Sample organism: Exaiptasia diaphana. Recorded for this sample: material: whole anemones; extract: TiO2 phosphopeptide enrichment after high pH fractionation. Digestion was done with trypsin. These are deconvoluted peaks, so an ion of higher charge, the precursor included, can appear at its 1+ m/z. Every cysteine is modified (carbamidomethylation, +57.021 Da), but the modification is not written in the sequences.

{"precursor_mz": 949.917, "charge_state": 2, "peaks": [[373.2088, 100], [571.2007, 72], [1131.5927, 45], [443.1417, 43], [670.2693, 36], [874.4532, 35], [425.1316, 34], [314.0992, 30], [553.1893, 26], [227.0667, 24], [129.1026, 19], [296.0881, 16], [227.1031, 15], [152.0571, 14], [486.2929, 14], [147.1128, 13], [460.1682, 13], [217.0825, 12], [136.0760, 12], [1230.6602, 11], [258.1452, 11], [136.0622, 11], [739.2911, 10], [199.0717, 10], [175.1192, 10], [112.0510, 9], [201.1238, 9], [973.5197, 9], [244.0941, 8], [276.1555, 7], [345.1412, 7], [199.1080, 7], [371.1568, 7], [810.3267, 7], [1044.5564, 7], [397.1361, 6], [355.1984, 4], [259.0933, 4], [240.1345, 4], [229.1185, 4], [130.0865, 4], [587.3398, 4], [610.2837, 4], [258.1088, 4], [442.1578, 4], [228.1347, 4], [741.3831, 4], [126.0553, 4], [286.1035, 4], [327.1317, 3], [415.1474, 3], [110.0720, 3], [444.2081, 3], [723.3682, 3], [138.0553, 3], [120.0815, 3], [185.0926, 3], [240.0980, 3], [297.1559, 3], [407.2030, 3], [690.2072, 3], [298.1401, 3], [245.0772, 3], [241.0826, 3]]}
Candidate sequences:
  [Acetyl]-SDS[Phospho]EQVSAVGETTLPEK, 70%
  [Acetyl]-S[Phospho]DSEQVSAVGETTLPEK, 30%
Protein: Suppressor of G2 allele of SKP1 (A0A913WP97) | Residues: 2-18
Fragment annotation for the first candidate: 147.1128 = y1; 276.1555 = y2; 373.2088 = y3; 486.2929 = y4; 587.3398 = y5; 874.4532 = y8; 973.5197 = y9; 1044.5564 = y10; 1131.5927 = y11; 1230.6602 = y12; 245.0772 = b2; 129.1026 = y1-18; 130.0865 = y1-17; 258.1452 = y2-18; 355.1984 = y3-18; 227.0667 = b2-18; 314.0992 = b3-98; 443.1417 = b4-98; 571.2007 = b5-98; 670.2693 = b6-98; 217.0825 = a2; 199.1080 = int(PE-28); 227.1031 = int(PE); 228.1347 = int(QV); 240.0980 = int(EQ-18); 258.1088 = int(EQ); 444.2081 = int(EQVS)